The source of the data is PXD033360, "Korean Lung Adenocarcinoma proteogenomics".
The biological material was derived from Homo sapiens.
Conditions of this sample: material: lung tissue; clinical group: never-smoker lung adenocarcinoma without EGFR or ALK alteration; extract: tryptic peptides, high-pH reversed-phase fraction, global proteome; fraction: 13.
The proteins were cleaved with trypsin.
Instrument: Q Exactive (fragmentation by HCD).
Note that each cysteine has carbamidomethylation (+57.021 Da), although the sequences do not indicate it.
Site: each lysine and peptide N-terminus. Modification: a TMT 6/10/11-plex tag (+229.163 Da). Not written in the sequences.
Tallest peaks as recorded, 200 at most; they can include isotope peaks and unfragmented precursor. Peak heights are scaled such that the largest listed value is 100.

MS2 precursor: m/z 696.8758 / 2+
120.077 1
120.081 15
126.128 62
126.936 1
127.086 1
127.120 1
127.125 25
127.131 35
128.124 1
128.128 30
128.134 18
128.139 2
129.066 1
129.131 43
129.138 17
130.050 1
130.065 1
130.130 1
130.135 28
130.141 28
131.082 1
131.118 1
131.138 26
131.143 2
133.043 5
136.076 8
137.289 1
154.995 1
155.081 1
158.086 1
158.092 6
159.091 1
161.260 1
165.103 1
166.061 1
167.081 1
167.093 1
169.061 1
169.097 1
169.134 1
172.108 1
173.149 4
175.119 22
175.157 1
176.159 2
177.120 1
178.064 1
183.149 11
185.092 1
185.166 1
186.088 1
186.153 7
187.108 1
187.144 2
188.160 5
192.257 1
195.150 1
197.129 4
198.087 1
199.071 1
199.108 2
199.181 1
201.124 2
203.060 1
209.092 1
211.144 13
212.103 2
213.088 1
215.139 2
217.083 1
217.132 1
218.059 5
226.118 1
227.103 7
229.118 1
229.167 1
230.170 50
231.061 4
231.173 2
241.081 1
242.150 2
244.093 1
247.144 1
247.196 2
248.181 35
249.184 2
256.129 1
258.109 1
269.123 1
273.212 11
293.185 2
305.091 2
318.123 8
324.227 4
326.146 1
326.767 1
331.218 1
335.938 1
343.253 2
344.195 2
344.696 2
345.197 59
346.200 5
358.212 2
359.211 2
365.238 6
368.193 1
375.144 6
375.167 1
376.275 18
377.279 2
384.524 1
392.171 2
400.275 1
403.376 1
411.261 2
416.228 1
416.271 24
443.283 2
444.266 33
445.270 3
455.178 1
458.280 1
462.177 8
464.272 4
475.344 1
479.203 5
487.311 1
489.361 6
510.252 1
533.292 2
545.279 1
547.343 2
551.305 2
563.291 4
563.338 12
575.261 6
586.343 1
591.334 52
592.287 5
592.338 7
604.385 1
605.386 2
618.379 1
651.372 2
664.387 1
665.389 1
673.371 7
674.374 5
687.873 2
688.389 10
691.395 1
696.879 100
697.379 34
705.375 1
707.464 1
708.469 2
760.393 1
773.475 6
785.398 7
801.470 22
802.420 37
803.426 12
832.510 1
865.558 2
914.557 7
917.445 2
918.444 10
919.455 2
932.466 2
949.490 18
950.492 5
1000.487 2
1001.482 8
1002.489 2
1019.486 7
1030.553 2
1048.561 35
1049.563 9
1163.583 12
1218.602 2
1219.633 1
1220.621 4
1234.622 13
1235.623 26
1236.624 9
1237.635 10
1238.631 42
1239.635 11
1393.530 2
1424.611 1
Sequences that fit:
1. DVFPIISGCR 0.99
Modified residues: only the fixed ones
Formula: C59[13C]4H102N15[15N]O17S
Monoisotopic mass: 1391.7434 Da
Intensity explained: 71%
Backbone bonds with an ion: 8 of 9
Peptide ends: one end was not made by the enzyme
Order not shown by the fragments: G8-C9
Ion assignments:
- p++, 696.879
- reporter ion, 126.128
- b1+, 345.197
- b3+, 591.334
- tag ion, 230.170
- reporter ion, 129.131
- y7+, 802.420
- y9+, 1048.561
- reporter ion, 127.131
- p++ isotope, 697.379
- b2+, 444.266
- reporter ion, 128.128
- reporter ion, 130.135
- reporter ion, 130.141
- reporter ion, 131.138
- reporter ion, 127.125
- a2+, 416.271
- y1+, 175.119
- b5+, 801.470
- y8+, 949.490
- reporter ion, 128.134
- reporter ion, 129.138
- Imm-F, 120.081
- int. PI, 211.144
- a3+, 563.338
- y7+ isotope, 803.426
- int. PI-CO, 183.149
- b4+, 688.389
- y9+ isotope, 1049.563
- y2-NH3+, 318.123
- y4-NH3+, 462.177
- y7-NH3+, 785.398
- b3+ isotope, 592.338
- b6+, 914.557
- y1-NH3+, 158.092
- y3-NH3+, 375.144
- a5+, 773.475
- y5-NH3+, 575.261
- y5+, 592.287
- Imm-C(cam), 133.043
- int. GC, 218.059
- y8+ isotope, 950.492
- y4+, 479.203
- b1+ isotope, 346.200
- int. PII, 324.227
- b2+ isotope, 445.270
- y3+, 392.171
- int. IS, 201.124
- int. SGC, 305.091
- p-H2O++, 687.873
- tag ion isotope, 231.173
- int. PIIS, 411.261
- int. FPI, 358.212
- y8-NH3+, 932.466
- y9-H2O+, 1030.553
- reporter ion, 131.143
- int. VFP, 344.195
- reporter ion, 128.139
- reporter ion, 130.130
- y6+, 705.375
- reporter ion, 128.124
- int. VF, 247.144
- reporter ion, 127.120